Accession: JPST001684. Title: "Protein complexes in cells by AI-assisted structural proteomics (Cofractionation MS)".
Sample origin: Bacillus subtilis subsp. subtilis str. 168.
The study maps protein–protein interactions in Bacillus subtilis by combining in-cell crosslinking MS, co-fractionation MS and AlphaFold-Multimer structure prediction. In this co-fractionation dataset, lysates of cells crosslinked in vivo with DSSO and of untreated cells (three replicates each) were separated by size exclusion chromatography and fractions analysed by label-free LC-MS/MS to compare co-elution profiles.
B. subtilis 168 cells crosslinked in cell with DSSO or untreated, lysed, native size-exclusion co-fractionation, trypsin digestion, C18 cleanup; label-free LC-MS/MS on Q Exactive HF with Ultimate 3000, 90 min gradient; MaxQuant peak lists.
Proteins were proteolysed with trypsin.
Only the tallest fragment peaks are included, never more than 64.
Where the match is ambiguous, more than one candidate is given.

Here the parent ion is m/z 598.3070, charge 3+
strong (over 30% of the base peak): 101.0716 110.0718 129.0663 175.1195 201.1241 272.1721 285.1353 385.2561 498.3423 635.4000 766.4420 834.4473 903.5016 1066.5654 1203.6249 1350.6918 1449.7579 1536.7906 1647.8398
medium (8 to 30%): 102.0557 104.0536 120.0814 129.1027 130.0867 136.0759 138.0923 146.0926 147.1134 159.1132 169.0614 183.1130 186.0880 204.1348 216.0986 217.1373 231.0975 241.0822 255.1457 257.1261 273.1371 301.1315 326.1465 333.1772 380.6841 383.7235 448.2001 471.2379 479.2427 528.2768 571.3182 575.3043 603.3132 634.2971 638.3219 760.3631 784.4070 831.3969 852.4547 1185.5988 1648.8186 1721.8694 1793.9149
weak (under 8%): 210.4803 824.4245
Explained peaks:
175.1195	y1 +R
272.1721	y2 +P
385.2561	y3 +I
498.3423	y4 +I
635.4000	y5 +H
766.4420	y6 +M
383.7235	y6 2+
903.5016	y7 +H
1066.5654	y8 +Y
1203.6249	y9 +H
1350.6918	y10 +F
1449.7579	y11 +V
1536.7906	y12 +S
1721.8694	y14 +GQ
129.0663	b2 +AG
257.1261	b3 +Q
255.1457	y2-NH3
1647.8398	y13-NH3
824.4245	y13-NH3 2+
326.1465	b4-H2O
101.0716	a2
186.0880	GQ internal
216.0986	QS internal
273.1371	HY-CO internal
285.1353	FH internal
301.1315	HY internal
448.2001	FHY internal
471.2379	SVFH internal
104.0536	imm(M)
110.0718	imm(H)
120.0814	imm(F)
136.0759	imm(Y)
Potential peptides:
1. AGQSVFHYHMHIIPR (confidence 99%)
Modified residues: none | Formula: C82H121N25O19S | Calculated mass: 1791.8991 Da | Error: +0.0 ppm | Matched intensity: 73% | Cleavages seen: 14 of 14 | From protein: Protein hit (hit, O07513) | Protein positions: 94-108 | Organism: Bacillus subtilis | Measured neutral mass: 1791.899 Da | Order taken from the database: none